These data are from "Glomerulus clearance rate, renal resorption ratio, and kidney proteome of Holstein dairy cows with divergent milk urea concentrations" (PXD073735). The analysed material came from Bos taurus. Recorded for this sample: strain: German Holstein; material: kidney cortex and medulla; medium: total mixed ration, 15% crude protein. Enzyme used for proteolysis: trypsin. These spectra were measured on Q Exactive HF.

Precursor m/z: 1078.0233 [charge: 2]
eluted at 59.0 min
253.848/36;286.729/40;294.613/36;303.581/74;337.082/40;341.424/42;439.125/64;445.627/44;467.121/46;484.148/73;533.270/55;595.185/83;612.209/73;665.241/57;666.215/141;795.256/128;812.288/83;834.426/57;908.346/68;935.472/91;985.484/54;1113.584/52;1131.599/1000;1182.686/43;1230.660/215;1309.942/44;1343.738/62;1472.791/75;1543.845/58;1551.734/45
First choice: QGC[Trioxidation]FQAEIVPVTTTVRDDK
Estimated confidence: 0.85
Runners-up: -
Molecular formula: C90H147N25O34S; Precursor error: +2.7 ppm; Protein: Acetyl-CoA acyltransferase 1 (ACAA1, Q3ZC41); Position in protein: 216-234; Observed mass: 2154.032 Da; Residues whose order the peaks leave open: Q1-G2, P10-V11, T13-V15, R16-K19
Peak identities:
253.848/36 "none";286.729/40 "none";294.613/36 "none";303.581/74 "none";337.082/40 "b3";341.424/42 "none";439.125/64 "none";445.627/44 "none";467.121/46 "b4-NH3";484.148/73 "b4";533.270/55 "y4";595.185/83 "b5-NH3";612.209/73 "b5";665.241/57 "b6-H2O";666.215/141 "b6-NH3";795.256/128 "b7-NH3";812.288/83 "b7";834.426/57 "y7";908.346/68 "b8-NH3";935.472/91 "y8";985.484/54 "y17++";1113.584/52 "y10-H2O";1131.599/1000 "y10";1182.686/43 "none";1230.660/215 "y11";1309.942/44 "none";1343.738/62 "y12";1472.791/75 "y13";1543.845/58 "y14";1551.734/45 "none"